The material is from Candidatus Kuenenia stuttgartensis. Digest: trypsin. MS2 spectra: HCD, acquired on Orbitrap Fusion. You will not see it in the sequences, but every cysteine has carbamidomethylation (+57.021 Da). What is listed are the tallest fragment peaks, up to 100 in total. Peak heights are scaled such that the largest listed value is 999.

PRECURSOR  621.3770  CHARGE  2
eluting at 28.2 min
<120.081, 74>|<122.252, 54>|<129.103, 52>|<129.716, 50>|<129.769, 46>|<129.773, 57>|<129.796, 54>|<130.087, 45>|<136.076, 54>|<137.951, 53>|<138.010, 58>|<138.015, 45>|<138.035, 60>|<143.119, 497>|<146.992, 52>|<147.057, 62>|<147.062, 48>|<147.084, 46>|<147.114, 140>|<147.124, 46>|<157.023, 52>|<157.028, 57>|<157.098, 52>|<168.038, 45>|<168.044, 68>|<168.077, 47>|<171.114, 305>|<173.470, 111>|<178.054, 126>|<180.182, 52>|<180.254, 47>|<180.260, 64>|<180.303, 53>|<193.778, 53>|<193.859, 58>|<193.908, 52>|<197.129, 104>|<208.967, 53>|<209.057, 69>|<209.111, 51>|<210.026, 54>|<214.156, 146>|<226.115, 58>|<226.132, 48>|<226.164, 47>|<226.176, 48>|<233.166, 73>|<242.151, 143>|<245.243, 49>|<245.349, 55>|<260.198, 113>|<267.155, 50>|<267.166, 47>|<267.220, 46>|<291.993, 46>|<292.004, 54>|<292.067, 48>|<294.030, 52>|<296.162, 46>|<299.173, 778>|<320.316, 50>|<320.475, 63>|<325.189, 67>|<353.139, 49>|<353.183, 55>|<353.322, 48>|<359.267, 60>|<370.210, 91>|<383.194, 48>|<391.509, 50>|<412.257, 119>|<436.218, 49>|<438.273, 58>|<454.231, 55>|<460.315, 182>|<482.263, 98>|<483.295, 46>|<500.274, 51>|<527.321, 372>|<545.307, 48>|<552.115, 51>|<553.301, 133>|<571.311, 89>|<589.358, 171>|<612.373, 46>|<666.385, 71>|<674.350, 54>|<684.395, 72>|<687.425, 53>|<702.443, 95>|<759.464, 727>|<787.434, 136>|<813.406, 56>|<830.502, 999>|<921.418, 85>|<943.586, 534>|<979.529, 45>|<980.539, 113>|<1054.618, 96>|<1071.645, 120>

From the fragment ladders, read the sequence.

Precursor m/z = 621.3770, charge = 2+, neutral mass = 1240.739 Da.

The y series goes from the C-terminus, and its starting value is water plus a proton (19.018):
y1 147.114: +128.096 = K
y2 260.198: +113.084 = L/I
y3 359.267: +99.069 = V
y4 460.315: +101.048 = T
y5 589.358: +129.043 = E
y6 702.443: +113.085 = L/I
y7 759.464: +57.021 = G
y8 830.502: +71.038 = A
y9 943.586: +113.084 = L/I
y10 1071.645: +128.059 = Q
The whole peptide (MH+) lies 170.10 above the last y ion, matching a mass that would fit A + V, or G + L/I

b series, read from the N-terminus, beginning at a proton (1.007):
b2 171.114: +170.107 = a mass that would fit A + V, or G + L/I
b3 299.173: +128.059 = Q
b4 412.257: +113.084 = L/I
b5 483.295: +71.038 = A

What the steps support is <170.107>QLAGLETVLK; they leave the rest open. Read L as L or I.

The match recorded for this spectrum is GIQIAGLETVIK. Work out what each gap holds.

The gap of 170.107 is GI, calculated 170.106.
Whole peptide: calculated 1240.739 Da, measured 1240.739.

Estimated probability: 99%
Fragment matches:
147.114 y1
260.198 y2
359.267 y3
460.315 y4
589.358 y5
702.443 y6
759.464 y7
830.502 y8
943.586 y9
1071.645 y10
171.114 b2
299.173 b3
412.257 b4
483.295 b5
129.103 y1-H2O
130.087 y1-NH3
1054.618 y10-NH3
527.321 y10-H2O++
143.119 a2
612.373 prec-H2O++
214.156 int(IQ-CO)
242.151 int(IQ)
370.210 int(QIAG)